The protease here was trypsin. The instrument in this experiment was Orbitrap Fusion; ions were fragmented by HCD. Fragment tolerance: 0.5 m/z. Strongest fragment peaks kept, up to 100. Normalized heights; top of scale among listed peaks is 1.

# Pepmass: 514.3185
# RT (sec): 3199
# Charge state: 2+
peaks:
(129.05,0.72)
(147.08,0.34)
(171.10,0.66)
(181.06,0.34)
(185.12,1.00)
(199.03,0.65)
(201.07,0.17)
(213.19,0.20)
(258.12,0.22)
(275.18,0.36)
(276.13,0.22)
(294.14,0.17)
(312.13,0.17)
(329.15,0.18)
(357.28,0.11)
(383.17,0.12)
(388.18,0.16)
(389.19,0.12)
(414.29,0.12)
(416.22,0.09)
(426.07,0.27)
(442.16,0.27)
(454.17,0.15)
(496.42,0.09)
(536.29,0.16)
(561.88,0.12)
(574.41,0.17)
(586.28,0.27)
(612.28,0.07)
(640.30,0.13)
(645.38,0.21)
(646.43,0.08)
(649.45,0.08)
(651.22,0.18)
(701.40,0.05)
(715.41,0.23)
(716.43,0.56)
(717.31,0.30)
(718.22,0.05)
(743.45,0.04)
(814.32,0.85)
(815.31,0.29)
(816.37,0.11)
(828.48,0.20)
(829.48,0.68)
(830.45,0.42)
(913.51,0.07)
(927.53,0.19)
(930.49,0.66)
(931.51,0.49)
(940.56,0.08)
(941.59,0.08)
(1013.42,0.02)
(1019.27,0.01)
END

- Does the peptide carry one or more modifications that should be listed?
  Modifications to report: none.

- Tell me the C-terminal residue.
  K, that is, lysine.

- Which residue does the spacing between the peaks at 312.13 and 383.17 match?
  The match is alanine (A): gap 71.04, residue mass 71.04.

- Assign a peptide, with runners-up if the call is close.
  PTIAAWIKK (high)

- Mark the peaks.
  129.05 = y_1-H2O, 147.08 = y_1, 171.10 = a_2, 181.06 = b_2-H2O, 199.03 = b_2, 258.12 = y_2-NH3, 275.18 = y_2, 294.14 = b_3-H2O, 312.13 = b_3, 383.17 = b_4, 388.18 = y_3, 454.17 = b_5, 574.41 = y_4, 612.28 = a_6, 640.30 = b_6, 645.38 = y_5, 646.43 = y_5 iso1, 716.43 = y_6, 717.31 = y_6 iso1, 829.48 = y_7, 830.45 = y_7 iso1, 913.51 = y_8-NH3, 930.49 = y_8, 931.51 = y_8 iso1

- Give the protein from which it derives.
  glutathione transferase (hpgds.S, Q7SZA7), residues 180 to 188; it is shared, with other genes numbering 2.

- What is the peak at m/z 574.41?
  Ion y_4 is the peak at m/z 574.41: the last 4 residues (WIKK), charge 1+.